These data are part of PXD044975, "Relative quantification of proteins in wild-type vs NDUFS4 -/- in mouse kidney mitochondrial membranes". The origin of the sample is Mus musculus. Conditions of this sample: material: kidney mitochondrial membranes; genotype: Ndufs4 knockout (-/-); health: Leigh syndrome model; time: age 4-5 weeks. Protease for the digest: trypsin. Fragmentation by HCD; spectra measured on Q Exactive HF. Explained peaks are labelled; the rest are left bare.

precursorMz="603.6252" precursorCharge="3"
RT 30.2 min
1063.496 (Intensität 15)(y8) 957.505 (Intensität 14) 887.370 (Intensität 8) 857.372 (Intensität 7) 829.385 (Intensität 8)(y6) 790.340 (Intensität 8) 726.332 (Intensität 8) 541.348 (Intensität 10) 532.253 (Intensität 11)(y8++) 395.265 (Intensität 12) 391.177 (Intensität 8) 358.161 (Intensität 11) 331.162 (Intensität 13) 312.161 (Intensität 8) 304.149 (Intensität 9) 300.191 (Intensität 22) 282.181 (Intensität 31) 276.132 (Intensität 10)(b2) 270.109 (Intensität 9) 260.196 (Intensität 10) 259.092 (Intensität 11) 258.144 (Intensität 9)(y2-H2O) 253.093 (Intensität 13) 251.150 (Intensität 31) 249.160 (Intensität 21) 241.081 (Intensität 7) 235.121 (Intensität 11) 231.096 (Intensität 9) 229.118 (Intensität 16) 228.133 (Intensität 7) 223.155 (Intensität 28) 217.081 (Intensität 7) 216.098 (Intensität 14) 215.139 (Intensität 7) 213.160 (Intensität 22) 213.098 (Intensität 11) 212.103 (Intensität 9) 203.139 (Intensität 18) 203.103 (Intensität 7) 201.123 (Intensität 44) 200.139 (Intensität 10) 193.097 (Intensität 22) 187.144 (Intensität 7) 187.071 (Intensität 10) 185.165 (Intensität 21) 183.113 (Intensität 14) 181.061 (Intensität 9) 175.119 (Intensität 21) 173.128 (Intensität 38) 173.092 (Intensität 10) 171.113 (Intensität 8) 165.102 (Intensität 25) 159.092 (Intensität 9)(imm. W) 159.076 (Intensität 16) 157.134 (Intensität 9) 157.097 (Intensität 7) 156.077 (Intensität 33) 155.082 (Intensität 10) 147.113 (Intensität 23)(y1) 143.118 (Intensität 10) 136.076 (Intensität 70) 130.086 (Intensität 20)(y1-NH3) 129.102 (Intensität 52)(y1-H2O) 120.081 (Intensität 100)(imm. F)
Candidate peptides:
- FQEEVIPHHTEWEK: medium, 70%
Measured neutral mass: 1807.854 Da